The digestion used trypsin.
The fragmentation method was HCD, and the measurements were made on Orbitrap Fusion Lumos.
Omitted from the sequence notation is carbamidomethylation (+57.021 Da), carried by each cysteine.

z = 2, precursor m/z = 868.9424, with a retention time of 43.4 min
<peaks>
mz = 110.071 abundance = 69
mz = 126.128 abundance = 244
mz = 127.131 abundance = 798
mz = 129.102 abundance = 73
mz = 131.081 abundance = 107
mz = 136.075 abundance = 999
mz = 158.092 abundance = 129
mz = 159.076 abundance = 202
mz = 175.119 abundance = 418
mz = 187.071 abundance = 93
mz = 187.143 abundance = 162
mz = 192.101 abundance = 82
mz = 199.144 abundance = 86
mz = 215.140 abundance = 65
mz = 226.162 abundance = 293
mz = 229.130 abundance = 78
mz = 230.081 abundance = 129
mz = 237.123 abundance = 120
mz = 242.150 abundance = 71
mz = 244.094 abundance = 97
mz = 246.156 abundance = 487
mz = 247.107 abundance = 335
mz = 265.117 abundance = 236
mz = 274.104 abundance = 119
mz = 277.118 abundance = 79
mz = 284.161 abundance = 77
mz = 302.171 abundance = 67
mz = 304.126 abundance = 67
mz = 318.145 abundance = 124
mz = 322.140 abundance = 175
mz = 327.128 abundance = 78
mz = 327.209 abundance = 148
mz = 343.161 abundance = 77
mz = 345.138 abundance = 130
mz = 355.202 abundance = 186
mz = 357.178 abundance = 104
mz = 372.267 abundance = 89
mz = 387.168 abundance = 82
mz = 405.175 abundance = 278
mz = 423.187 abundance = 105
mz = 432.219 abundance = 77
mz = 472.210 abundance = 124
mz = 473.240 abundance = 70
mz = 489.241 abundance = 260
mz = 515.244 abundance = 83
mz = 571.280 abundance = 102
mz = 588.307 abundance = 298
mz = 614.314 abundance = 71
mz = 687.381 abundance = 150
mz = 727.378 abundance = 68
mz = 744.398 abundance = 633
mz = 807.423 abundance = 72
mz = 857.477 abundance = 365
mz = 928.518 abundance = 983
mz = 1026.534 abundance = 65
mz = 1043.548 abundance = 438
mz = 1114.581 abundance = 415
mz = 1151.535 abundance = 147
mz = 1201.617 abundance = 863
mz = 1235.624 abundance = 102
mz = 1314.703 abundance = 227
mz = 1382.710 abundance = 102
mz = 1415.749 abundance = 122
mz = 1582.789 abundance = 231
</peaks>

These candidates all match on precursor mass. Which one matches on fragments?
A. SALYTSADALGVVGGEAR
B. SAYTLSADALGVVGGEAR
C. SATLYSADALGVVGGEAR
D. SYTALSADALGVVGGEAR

B, SAYTLSADALGVVGGEAR. For the b and y ions, the match counts are 13 for A, 17 for B, 13 for C and 14 for D.

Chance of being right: 0.99
Peaks accounted for: 175.12 [y1], 246.16 [y2], 432.22 [y4], 489.24 [y5], 588.31 [y6], 687.38 [y7], 744.40 [y8], 857.48 [y9], 928.52 [y10], 1043.55 [y11], 1114.58 [y12], 1201.62 [y13], 1314.70 [y14], 1415.75 [y15], 159.08 [b2], 322.14 [b3], 423.19 [b4], 158.09 [y1-17], 229.13 [y2-17], 472.21 [y5-17], 571.28 [y6-17], 727.38 [y8-17], 304.13 [b3-18], 405.18 [b4-18], 131.08 [a2], 187.07 [internal-AD], 187.14 [internal-TL-28], 199.14 [internal-VV], 215.14 [internal-TL], 237.12 [internal-YT-28], 242.15 [internal-ALG], 244.09 [internal-GGE], 247.11 [internal-YT-18], 265.12 [internal-YT], 274.10 [internal-SAD], 284.16 [internal-TLS-18], 302.17 [internal-TLS], 343.16 [internal-VGGE], 345.14 [internal-SADA], 357.18 [internal-DALG], 136.08 [imm. Y]